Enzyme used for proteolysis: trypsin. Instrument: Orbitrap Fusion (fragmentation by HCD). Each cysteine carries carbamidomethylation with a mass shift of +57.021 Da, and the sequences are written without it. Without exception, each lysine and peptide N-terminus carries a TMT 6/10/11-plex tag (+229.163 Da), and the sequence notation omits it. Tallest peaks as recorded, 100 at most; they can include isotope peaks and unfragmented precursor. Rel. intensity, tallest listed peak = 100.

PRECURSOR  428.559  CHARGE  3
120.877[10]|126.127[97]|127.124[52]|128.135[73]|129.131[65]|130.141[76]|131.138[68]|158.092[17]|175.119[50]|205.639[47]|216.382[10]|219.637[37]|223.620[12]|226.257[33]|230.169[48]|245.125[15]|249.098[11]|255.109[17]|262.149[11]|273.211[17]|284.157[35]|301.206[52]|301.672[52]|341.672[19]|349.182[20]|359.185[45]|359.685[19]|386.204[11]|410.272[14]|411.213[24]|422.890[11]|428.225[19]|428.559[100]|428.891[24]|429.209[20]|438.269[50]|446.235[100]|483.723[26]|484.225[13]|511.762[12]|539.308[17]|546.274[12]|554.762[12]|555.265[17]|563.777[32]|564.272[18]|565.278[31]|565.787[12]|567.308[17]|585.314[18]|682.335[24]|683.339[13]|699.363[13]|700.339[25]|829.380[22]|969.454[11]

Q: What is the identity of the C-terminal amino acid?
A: Arginine, symbol R.

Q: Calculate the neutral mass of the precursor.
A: 1282.655 Da, i.e. (m/z − 1.00728) × 3.

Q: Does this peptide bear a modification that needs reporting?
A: None to report.

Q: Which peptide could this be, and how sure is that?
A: AHEDRPSSR
Assignment confidence: 99%

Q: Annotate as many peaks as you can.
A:
- reporter, 126.127
- reporter, 127.124
- reporter, 128.135
- reporter, 129.131
- reporter, 130.141
- reporter, 131.138
- y1-NH3, 158.092
- y1, 175.119
- b2^2, 219.637
- y4^2, 223.620
- tag ion, 230.169
- y2-NH3, 245.125
- y2, 262.149
- a1, 273.211
- b3^2, 284.157
- b1, 301.206
- y5^2, 301.672
- b4^2, 341.672
- y3, 349.182
- y6^2, 359.185
- y6^2 isotope, 359.685
- a2, 410.272
- b5-NH3^2, 411.213
- y4-H2O, 428.225
- prec^3, 428.559
- prec^3 isotope, 428.891
- b2, 438.269
- y4, 446.235
- y8-NH3^2, 483.723
- y8-NH3^2 isotope, 484.225
- b7^2, 511.762
- a3, 539.308
- b8-H2O^2, 546.274
- b3, 567.308
- y5-NH3, 585.314
- b4, 682.335
- b4 isotope, 683.339
- y6-NH3, 700.339
- y7-NH3, 829.380

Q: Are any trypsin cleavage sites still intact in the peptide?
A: Zero.

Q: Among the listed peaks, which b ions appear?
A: b1, b2, b3, b4 and b7.